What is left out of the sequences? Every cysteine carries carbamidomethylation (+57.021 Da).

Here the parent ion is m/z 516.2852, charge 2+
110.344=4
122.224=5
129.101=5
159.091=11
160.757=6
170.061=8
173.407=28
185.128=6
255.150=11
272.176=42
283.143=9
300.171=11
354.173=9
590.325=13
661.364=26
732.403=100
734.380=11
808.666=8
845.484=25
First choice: WLAASSGALR (90%)
Calculated monoisotopic mass: 1030.5560 Da
Bond coverage: 4 of 9
Precursor neutral mass: 1030.556 Da
Fragment annotation:
159.09 → imm(W)
185.13 → internal LA
272.18 → a2
300.17 → b2
590.33 → y6
661.36 → y7
732.40 → y8
845.48 → y9

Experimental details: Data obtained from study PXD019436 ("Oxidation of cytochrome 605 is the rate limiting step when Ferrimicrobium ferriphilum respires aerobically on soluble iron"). The sample was prepared from Ferrimicrobium acidiphilum DSM 19497. Recorded for this sample: strain: DSM 19497; material: cells. Protein digestion was performed with trypsin. Fragment spectra were generated by HCD and measured on Orbitrap Fusion.